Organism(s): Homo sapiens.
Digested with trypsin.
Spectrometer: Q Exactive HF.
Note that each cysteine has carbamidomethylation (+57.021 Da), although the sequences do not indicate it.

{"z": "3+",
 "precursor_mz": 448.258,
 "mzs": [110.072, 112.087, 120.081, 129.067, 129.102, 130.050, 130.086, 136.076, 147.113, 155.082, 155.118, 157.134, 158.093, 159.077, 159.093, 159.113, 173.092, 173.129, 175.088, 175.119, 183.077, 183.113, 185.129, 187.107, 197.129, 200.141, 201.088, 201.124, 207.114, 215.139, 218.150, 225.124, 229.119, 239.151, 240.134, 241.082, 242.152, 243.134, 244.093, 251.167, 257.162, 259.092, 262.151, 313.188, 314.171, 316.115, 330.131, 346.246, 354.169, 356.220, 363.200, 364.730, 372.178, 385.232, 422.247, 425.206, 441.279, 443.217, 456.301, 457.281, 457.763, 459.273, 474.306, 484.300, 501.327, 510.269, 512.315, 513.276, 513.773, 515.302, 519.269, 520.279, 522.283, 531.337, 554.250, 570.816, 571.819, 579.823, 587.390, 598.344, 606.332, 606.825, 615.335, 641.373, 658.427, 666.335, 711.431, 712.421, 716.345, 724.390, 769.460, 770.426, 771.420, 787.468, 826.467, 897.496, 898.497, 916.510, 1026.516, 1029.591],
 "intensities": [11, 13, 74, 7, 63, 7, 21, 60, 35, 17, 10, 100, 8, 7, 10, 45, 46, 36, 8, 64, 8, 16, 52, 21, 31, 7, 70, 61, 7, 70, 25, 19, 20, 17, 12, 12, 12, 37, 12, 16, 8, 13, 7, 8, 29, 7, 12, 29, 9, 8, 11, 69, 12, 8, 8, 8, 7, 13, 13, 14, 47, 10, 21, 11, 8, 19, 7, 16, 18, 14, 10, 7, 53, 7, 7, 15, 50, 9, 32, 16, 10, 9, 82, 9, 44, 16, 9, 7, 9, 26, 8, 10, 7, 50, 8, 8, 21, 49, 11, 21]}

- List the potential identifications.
  LAELEEALQKAK
Estimated confidence: secure, 99%

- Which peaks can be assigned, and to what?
  y1 = 147.113 | y2 = 218.150 | y3 = 346.246 | y4 = 474.306 | y5 = 587.390 | y6 = 658.427 | y7 = 787.468 | y8 = 916.510 | y9 = 1029.591 | y9 2+ = 515.302 | y10 2+ = 579.823 | y11 2+ = 615.335 | b2 = 185.129 | b3 = 314.171 | y1-H2O = 129.102 | y1-NH3 = 130.086 | y2-H2O = 200.141 | y2-NH3 = 201.124 | y4-NH3 = 457.281 | y7-H2O = 769.460 | y7-H2O 2+ = 385.232 | y8-H2O = 898.497 | y10-H2O 2+ = 570.816 | y11-H2O 2+ = 606.332 | y11-NH3 2+ = 606.825 | a2 = 157.134 | internal ALQ = 313.188 | internal EEA = 330.131 | internal ELE-H2O = 354.169 | internal ELE = 372.178 | internal AELE = 443.217